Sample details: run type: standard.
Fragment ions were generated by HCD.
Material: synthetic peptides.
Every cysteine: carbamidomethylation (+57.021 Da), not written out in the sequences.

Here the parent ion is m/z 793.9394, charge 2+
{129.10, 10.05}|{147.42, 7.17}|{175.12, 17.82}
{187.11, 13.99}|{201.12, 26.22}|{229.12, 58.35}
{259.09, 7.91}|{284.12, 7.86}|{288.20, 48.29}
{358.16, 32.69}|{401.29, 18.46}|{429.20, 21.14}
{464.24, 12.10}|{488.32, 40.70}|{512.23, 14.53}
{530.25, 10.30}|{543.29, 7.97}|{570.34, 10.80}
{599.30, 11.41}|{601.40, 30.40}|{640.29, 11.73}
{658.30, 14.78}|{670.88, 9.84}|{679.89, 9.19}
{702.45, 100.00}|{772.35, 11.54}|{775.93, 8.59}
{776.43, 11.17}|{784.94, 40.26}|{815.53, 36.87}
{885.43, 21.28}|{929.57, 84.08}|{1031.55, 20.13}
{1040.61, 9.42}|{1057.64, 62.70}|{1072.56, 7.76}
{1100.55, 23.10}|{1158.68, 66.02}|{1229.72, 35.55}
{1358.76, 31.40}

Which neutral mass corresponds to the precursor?
Using (m/z − 1.00728) × 2, the mass is 1585.864 Da.

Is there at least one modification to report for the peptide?
No, there is none to report.

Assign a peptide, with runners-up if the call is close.
1) VEEATQNITLSIIR (0.99)

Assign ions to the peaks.
- 175.12: y1
- 201.12: a2
- 229.12: b2
- 259.09: EE internal
- 288.20: y2
- 358.16: b3
- 401.29: y3
- 429.20: b4
- 488.32: y4
- 512.23: b5-18
- 530.25: b5
- 601.40: y5
- 640.29: b6-18
- 658.30: b6
- 670.88: y12-18^2
- 679.89: y12^2
- 702.45: y6
- 772.35: b7
- 784.94: parent-18^2
- 815.53: y7
- 885.43: b8
- 929.57: y8
- 1040.61: y9-17
- 1057.64: y9
- 1158.68: y10
- 1229.72: y11
- 1358.76: y12

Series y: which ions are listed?
y1, y2, y3, y4, y5, y6, y7, y8, y9, y10, y11 and y12.